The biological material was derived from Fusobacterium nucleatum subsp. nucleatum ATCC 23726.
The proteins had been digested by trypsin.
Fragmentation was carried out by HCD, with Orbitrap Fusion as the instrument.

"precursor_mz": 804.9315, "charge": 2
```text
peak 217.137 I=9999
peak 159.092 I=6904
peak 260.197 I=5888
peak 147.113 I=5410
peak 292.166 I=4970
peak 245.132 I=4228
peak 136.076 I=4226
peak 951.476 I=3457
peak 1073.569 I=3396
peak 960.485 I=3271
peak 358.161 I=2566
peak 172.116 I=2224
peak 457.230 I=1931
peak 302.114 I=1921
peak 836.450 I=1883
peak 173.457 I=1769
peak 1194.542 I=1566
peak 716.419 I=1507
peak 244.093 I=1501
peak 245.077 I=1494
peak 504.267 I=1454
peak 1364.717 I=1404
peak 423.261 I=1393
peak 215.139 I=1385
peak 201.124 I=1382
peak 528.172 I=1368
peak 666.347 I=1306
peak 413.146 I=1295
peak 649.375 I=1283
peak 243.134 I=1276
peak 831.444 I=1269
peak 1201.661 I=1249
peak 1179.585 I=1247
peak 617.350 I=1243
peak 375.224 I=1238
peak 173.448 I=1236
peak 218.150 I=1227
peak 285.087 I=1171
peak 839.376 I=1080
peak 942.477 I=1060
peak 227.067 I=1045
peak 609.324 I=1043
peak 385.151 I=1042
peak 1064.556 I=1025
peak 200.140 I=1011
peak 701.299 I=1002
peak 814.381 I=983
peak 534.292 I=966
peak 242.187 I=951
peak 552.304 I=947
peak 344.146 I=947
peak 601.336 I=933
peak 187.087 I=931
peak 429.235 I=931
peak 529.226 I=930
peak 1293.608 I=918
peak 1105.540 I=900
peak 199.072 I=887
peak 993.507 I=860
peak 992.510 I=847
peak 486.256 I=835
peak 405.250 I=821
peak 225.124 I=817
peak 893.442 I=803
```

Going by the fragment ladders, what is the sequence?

The 2+ precursor ion, m/z 804.9315, has neutral mass 1607.848 Da.

y series (read from the C-terminus; start 19.018, water plus a proton):
y1 147.113: +128.095 = K
y2 260.197: +113.084 = L/I
y3 375.224: +115.027 = D
y4 504.267: +129.043 = E
y5 617.350: +113.083 = L/I
y6 716.419: +99.069 = V
y7 831.444: +115.025 = D
y8 960.485: +129.041 = E
y9 1073.569: +113.084 = L/I
y10 1201.661: +128.092 = K
y11 1364.717: +163.056 = Y
Delta (MH+ - last y): 244.14 = maybe F + P, or L/I + M; order not shown

b series, N-terminal residue first, counted from a proton (1.007):
b2 245.132: +244.125 = maybe F + P, or L/I + M; order not shown
b(n) 649.375: +404.243 = a gap, not read here
b(n) 893.442: +244.067 = maybe D + E; order not shown
b(n) 992.510: +99.068 = V

Combined: (244.125 Da)YKLEDVLEDLK. These steps give only the mass of each gap. L = Leu or Ile.

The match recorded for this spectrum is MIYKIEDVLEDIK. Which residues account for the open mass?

The gap of 244.125 is MI, calculated 244.125.
Calculated mass 1607.848 Da; observed 1607.848 Da.

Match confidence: secure
Fragment assignments: imm Y (136.076) | y(1) (147.113) | int(IE-CO) (215.139) | a(2) (217.137) | int(IE-H2O) (225.124) | y(2)-H2O (242.187) | int(IE) (243.134) | b(2) (245.132) | y(2) (260.197) | int(YK) (292.166) | int(EDV) (344.146) | int(IED) (358.161) | y(3) (375.224) | int(IYK) (405.250) | int(IEDV) (457.230) | y(4)-H2O (486.256) | y(4) (504.267) | int(YKIE) (534.292) | y(10)^2 (601.336) | y(5) (617.350) | b(5) (649.375) | y(6) (716.419) | y(7) (831.444) | b(7) (893.442) | y(8)-H2O (942.477) | y(8) (960.485) | b(8) (992.510) | b(8) 13C (993.507) | y(9) (1073.569) | y(10) (1201.661) | y(11) (1364.717)
Likely co-fragmented peptide: EDWDIDGLNEYLK/2 at m/z 805.37, with b(2) (245.077) | y(3) (423.261) | y(4) (552.304) | y(5) (666.347) | y(7) (836.450) | y(8) (951.476) | y(9) (1064.556) | y(10) (1179.585)